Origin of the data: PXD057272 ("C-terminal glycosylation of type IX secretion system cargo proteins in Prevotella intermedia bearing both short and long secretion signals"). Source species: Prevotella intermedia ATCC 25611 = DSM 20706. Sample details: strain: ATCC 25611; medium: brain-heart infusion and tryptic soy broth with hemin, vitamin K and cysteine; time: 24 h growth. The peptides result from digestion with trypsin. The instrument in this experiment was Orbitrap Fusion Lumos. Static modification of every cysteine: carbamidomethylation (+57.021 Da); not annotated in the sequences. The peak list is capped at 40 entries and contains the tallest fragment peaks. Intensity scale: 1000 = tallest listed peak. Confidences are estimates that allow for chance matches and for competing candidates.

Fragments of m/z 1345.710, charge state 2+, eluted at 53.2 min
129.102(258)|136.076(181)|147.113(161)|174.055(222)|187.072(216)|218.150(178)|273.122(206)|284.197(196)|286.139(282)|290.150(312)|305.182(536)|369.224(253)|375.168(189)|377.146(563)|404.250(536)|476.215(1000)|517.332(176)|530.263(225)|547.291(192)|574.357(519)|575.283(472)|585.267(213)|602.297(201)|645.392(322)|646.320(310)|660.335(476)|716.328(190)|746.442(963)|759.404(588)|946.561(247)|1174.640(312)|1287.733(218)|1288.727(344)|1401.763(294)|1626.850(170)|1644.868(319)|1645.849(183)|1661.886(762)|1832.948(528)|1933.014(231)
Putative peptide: VGEW(+3.99)VIAVGNPYNLNNTVTAGIVSAK (high, 90%)
Formula: C120H192N32O38
Theoretical neutral mass: 2689.4075 Da
Intensity explained: 81%
Backbone bonds with an ion: 18 of 25
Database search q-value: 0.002
Observed mass: 2689.405 Da
Labelled peaks:
129.102(258) [a(2)]|136.076(181) [imm(Y)]|147.113(161) [y(1)]|174.055(222) [unassigned]|187.072(216) [int. GE]|218.150(178) [y(2)]|273.122(206) [unassigned]|284.197(196) [int. VIA]|286.139(282) [b(3)]|290.150(312) [int. W(+3.99)V]|305.182(536) [y(3)]|369.224(253) [unassigned]|375.168(189) [int. NPY]|377.146(563) [int. GEW(+3.99)]|404.250(536) [y(4)]|476.215(1000) [b(4)]|517.332(176) [y(5)]|530.263(225) [unassigned]|547.291(192) [a(5)]|574.357(519) [y(6)]|575.283(472) [b(5)]|585.267(213) [unassigned]|602.297(201) [int. PYNLN]|645.392(322) [y(7)]|646.320(310) [unassigned]|660.335(476) [unassigned]|716.328(190) [unassigned]|746.442(963) [y(8)]|759.404(588) [b(7)]|946.561(247) [y(10)]|1174.640(312) [y(12)]|1287.733(218) [y(13)]|1288.727(344) [y(13)+i]|1401.763(294) [y(14)]|1626.850(170) [unassigned]|1644.868(319) [y(16)-NH3]|1645.849(183) [unassigned]|1661.886(762) [y(16)]|1832.948(528) [y(18)]|1933.014(231) [unassigned]